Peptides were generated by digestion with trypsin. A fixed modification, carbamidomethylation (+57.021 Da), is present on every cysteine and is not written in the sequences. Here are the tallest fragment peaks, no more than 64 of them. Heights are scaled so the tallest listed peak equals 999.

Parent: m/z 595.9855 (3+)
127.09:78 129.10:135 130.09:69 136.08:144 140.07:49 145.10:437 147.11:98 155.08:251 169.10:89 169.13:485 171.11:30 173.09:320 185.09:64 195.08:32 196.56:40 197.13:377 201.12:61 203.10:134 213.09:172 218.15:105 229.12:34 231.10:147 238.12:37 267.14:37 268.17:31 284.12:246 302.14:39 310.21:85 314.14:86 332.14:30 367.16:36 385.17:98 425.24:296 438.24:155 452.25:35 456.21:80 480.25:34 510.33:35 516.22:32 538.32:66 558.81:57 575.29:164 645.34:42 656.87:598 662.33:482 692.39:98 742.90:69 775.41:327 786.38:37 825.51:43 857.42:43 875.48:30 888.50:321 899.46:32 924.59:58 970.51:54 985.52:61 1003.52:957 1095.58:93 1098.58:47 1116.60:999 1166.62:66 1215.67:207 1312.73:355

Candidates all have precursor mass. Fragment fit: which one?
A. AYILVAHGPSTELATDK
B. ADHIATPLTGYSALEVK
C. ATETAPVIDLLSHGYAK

Candidate C: ATETAPVIDLLSHGYAK. Compare the matched b and y ions: 1 for A, 1 for B and 16 for C.

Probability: 0.99
Annotated peaks:
1116.60,y10
1003.52,y9
656.87,y12^2
169.13,internal PV-CO
662.33,y6
145.10,a2
197.13,internal PV
1312.73,y12
775.41,y7
888.50,y8
173.09,b2
425.24,internal PVID
155.08,b2-H2O
284.12,b3-H2O
1215.67,y11
213.09,internal TE-H2O
575.29,y5
231.10,internal TE
136.08,Y immonium
129.10,y1-H2O
203.10,internal TE-CO
218.15,y2
692.39,y13^2
385.17,b4-H2O
147.11,y1
169.10,internal AP
314.14,internal TET-H2O
310.21,internal PVI
456.21,b5-H2O
742.90,y14^2
130.09,y1-NH3
985.52,y9-H2O
201.12,y2-NH3
558.81,y10^2
1098.58,y10-H2O
302.14,b3
229.12,internal ID
268.17,internal APV
332.14,internal TET